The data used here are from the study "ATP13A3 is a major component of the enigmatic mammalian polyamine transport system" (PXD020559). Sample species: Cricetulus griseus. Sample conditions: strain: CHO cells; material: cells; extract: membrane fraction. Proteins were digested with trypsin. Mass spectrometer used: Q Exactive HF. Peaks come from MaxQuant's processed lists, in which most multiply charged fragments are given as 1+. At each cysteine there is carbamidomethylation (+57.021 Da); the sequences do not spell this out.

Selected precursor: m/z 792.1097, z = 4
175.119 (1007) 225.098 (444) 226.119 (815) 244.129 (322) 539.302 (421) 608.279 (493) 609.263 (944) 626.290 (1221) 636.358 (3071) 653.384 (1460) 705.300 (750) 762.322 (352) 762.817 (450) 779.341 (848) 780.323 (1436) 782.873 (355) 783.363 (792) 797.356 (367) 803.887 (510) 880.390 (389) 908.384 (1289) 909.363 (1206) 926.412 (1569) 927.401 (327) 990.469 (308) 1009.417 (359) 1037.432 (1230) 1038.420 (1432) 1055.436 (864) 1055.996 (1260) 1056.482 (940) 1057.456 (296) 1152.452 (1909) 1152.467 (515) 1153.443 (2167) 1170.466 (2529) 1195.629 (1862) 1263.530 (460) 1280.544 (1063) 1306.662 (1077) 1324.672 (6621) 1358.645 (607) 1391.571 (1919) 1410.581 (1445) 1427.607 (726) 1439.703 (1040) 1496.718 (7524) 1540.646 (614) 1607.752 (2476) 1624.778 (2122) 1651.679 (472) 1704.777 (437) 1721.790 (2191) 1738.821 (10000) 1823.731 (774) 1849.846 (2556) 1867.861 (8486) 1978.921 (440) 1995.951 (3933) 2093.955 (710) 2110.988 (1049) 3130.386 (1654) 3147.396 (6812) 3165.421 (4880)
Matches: {"(ac)-MDQPLQNGQEDRPLGGGDGHQPAANNHNR": 0.60}
Observed mass: 3164.410 Da
Marked peaks:
175.12  y1+
608.28  y11++
1056.48  y20++
1496.72  y28++
926.41  b8+
1721.79  b15+
779.34  y7-NH3+
1427.61  y14-NH3+
2093.96  y20-H2O+
609.26  b5-H2O+
908.38  b8-H2O+
909.36  b8-NH3+
1037.43  b9-NH3+
1280.54  b11-H2O+
1704.78  b15-NH3+
3165.42  p+